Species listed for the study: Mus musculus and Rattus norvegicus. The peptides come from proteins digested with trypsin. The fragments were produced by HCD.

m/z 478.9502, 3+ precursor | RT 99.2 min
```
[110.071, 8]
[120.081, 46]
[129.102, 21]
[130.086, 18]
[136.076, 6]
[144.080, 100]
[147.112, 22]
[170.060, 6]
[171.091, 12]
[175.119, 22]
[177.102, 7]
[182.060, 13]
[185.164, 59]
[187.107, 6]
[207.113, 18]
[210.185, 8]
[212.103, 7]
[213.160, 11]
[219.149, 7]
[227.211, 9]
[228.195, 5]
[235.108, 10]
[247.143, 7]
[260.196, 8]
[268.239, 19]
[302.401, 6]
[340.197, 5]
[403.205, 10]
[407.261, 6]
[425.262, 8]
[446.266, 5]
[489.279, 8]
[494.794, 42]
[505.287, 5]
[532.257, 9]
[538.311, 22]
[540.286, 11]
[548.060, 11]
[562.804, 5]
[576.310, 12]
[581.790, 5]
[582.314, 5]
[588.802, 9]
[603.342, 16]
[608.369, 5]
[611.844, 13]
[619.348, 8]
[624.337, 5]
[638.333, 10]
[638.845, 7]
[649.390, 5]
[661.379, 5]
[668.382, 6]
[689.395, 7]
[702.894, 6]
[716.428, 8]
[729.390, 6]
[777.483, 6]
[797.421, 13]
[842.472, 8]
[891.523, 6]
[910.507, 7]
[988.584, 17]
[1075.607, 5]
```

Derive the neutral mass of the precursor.
The m/z less the proton mass (1.00728), all multiplied by 3, is 1433.829 Da.

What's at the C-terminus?
K, lysine.

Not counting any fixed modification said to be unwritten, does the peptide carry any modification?
None.

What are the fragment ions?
{"147.112": "y1+", "260.196": "y2+", "407.261": "y3+", "649.390": "y5+", "777.483": "y6+", "891.523": "y7+", "446.266": "y7++", "988.584": "y8+", "494.794": "y8++", "1075.607": "y9+", "538.311": "y9++", "611.844": "y10++", "661.379": "y11++", "213.160": "b2+", "129.102": "y1-H2O+", "130.086": "y1-NH3+", "185.164": "a2+", "340.197": "PNK internal", "582.314": "PNKLE internal", "729.390": "PNKLEF internal", "120.081": "Imm-F"}

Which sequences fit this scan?
IVFSPNKLEFIK
Confidence: confident